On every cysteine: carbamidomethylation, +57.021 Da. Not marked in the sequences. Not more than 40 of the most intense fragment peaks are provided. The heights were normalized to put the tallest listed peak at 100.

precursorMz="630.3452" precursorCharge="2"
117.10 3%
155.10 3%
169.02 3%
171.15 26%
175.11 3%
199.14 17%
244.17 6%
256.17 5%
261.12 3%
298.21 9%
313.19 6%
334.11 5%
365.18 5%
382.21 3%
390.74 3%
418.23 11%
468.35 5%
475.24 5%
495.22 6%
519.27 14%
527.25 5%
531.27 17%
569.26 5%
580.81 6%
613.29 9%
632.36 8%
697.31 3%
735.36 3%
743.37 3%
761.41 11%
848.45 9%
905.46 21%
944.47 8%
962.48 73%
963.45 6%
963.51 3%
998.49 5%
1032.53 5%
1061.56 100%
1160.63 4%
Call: VVVGGSELTSSPK (99%)
Intensity explained: 79% | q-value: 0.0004 | Residues whose order the peaks leave open: P12-K13
Fragment assignments: y11 1061.56, y10 962.48, a2 171.15, y9 905.46, b2 199.14, y11^2+ 531.27, y5 519.27, y7 761.41, y4 418.23, y8 848.45, b3 298.21, y10-H2O 944.47, y6 632.36, y2 244.17, y3-H2O 313.19, y12^2+ 580.81, VVG internal 256.17, y12 1160.63

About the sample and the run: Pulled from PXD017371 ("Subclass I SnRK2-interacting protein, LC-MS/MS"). The sample was prepared from Arabidopsis thaliana. Conditions of this sample: material: seedlings, GFP immunoprecipitate; extract: anti-GFP co-immunoprecipitation. For digestion, trypsin was used. Note that the instrument was TripleTOF 5600.